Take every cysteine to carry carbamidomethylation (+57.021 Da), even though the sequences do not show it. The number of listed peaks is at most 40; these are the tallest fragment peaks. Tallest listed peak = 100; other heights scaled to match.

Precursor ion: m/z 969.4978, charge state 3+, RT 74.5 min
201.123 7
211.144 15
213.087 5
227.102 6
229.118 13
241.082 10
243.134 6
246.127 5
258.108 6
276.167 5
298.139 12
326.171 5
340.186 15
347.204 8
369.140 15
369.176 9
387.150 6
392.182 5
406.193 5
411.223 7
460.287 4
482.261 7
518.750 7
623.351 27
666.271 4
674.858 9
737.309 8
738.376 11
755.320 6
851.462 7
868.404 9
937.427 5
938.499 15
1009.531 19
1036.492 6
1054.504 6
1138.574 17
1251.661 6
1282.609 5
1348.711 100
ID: EEQPEAALSVVEYIPLEASIDYLATR
Confidence in the match: 99%
PTMs: none
Chemical formula: C130H204N30O45
Calculated mass: 2905.4597 Da
Precursor error: +4.1 ppm
Explained intensity: 94%
Protein: Type IV pilus, mannose-sensitive hemagglutinin D (MSHN) (mshN, B6EM75)
Species: Aliivibrio salmonicida
Residues the ladder does not order: E1-Q3, P4-A7, S9-V10, V11-E12, Y13-I14, T25-R26
Matched peaks:
ion	m/z
y2	276.167
y3	347.204
y4	460.287
y5	623.351
y6	738.376
y7	851.462
y8	938.499
y9	1009.531
y10	1138.574
y11	1251.661
y12	1348.711
y12^2+	674.858
b3	387.150
b7	755.320
b8	868.404
b10	1054.504
b12	1282.609
b2-H2O	241.082
b3-H2O	369.140
b6-H2O	666.271
b7-H2O	737.309
b9-H2O	937.427
b10-H2O	1036.492
int(LS)	201.123
int(IP)	211.144
int(PE)	227.102
int(VE)	229.118
int(LE)	243.134
int(EQ)	258.108
int(PEA)	298.139
int(PLE)	340.186
int(PEAA)	369.176
int(VEY)	392.182
int(PLEA)	411.223
int(PEAAL)	482.261

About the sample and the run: The sample was sourced from Aliivibrio salmonicida LFI1238. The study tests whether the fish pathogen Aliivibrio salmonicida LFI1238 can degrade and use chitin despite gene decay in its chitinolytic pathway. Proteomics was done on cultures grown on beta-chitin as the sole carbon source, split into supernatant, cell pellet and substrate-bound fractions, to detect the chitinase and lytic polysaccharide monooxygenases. Recorded for this sample: strain: LFI1238; medium: minimal medium with 1% beta-chitin as sole carbon source; time: mid-exponential phase. Protease used: trypsin. Tandem mass spectra were obtained on Q Exactive by means of HCD fragmentation.